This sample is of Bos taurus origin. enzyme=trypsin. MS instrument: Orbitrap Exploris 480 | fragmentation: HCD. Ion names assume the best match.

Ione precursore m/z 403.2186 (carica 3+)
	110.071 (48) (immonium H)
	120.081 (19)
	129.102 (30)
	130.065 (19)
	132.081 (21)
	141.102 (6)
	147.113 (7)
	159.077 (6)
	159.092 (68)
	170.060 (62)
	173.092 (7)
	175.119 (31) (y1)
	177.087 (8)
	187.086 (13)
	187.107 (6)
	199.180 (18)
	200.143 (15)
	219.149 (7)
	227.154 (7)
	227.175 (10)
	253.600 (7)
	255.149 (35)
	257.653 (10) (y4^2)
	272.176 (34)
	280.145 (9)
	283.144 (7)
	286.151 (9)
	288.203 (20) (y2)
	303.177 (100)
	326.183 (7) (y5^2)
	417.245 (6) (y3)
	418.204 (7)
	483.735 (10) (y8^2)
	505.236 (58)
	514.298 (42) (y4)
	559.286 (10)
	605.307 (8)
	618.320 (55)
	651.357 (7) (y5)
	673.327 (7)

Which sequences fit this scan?
  KIDAEHPELR [0.99]

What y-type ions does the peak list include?
y1, y2, y3, y4, y5 and y8.

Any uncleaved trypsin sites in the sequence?
1 missed: after K1.